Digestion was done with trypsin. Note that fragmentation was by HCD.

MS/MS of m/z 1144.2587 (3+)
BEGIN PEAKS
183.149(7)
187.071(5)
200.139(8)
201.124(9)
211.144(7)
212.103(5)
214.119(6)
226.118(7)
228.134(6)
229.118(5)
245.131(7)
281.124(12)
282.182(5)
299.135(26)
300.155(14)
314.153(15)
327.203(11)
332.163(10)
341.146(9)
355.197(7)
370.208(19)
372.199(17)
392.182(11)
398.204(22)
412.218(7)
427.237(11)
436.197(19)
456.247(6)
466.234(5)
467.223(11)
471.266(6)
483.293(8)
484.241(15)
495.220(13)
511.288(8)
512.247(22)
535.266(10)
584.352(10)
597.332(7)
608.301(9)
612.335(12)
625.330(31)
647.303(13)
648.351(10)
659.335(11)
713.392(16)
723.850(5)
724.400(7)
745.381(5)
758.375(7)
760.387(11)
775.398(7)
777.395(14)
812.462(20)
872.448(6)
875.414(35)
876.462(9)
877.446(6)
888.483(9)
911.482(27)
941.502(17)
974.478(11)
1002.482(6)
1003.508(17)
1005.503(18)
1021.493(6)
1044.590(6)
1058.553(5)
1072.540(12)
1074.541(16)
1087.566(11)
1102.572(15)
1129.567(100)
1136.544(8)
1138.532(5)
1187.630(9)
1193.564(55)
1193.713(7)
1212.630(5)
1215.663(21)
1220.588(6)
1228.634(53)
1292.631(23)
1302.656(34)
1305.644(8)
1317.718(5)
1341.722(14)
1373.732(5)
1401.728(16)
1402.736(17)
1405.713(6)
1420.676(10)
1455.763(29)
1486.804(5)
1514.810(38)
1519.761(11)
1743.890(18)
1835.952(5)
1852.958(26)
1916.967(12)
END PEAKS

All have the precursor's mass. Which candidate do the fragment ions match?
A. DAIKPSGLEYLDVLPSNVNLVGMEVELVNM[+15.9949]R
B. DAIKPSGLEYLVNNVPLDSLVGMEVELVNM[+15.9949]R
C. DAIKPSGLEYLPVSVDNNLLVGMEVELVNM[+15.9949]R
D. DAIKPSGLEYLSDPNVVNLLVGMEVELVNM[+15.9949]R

The peptide is DAIKPSGLEYLDVLPSNVNLVGMEVELVNM[+15.9949]R (A).

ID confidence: 0.99
Peak annotations: b2 (187.071) | internal-PSN-H2O (281.124) | internal-PSN (299.135) | b3 (300.155) | internal-VNL (327.203) | internal-PSGL (355.197) | internal-KPSG (370.208) | y3-CH4SO (372.199) | internal-YLD (392.182) | internal-PSNV (398.204) | internal-LPSN (412.218) | y3 (436.197) | b9++ (456.247) | y4-CH4SO (471.266) | internal-PSGLE (484.241) | internal-PSNVN (512.247) | y4 (535.266) | y5-CH4SO (584.352) | b6 (612.335) | internal-PSNVNL (625.330) | internal-PSGLEY (647.303) | y5 (648.351) | y6-CH4SO (713.392) | y13++ (760.387) | y6 (777.395) | y7-CH4SO (812.462) | y7 (876.462) | b9 (911.482) | y8-CH4SO (941.502) | y8 (1005.503) | y9-CH4SO (1072.540) | b10 (1074.541) | y10-CH4SO (1129.567) | y9 (1136.544) | b11 (1187.630) | y10 (1193.564) | y11-CH4SO (1228.634) | y11 (1292.631) | b12 (1302.656) | y12-CH4SO (1341.722) | a13 (1373.732) | b13 (1401.728) | b13 isotope (1402.736) | y12 (1405.713) | y13-CH4SO (1455.763) | b14 (1514.810) | y13 (1519.761) | y17-CH4SO (1852.958) | y17 (1916.967)